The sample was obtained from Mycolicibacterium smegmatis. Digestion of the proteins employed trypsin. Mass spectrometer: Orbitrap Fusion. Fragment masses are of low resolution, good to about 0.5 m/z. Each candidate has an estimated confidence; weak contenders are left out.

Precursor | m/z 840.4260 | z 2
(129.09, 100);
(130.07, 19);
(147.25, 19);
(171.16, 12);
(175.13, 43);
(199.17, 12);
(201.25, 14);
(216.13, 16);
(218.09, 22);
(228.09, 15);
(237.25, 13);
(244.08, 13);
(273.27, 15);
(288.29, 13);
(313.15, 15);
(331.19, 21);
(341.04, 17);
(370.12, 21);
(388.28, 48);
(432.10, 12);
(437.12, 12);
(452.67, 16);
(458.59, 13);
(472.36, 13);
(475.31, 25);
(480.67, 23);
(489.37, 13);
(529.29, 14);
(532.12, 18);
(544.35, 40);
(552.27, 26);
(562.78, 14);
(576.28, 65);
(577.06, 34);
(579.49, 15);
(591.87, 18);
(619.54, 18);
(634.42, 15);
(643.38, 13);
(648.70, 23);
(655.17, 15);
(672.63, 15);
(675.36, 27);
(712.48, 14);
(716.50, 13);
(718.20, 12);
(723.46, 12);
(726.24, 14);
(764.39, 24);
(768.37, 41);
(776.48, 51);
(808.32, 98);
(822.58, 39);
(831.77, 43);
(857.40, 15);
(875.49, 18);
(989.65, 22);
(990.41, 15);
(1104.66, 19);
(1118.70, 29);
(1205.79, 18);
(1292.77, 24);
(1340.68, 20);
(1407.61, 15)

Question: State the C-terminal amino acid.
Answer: K, that is, lysine.

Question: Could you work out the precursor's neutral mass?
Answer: The value is 1678.837 Da, the product of (m/z − 1.00728) and 2.

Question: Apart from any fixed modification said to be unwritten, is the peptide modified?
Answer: No, nothing to report.

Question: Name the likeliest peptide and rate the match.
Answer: GSKDSSENSLVSTGLAK
Conf.: confident
Other contenders: none in contention

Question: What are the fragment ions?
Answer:
147.25 y1
218.09 y2
331.19 y3
489.37 y5
576.28 y6
675.36 y7
989.65 y10
1118.70 y11
1205.79 y12
1407.61 y14
768.37 y15^2
273.27 b3
475.31 b5
1104.66 b11
129.09 y1-H2O
201.25 y2-NH3
472.36 y5-NH3
370.12 b4-H2O
544.35 b6-H2O
388.28 b4 or y4
875.49 y9 or b9-NH3
1292.77 y13 or b13
831.77 p-H2O^2

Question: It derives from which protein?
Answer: Acyl-ACP thioesterase superfamily protein (MSMEG_0909, A0QQX4), residues 7 to 23.

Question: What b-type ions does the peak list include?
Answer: b3, b5 and b11.

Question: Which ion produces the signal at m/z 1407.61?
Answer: Identity of m/z 1407.61: y14 - the last 14 residues (DSSENSLVSTGLAK), charge 1+.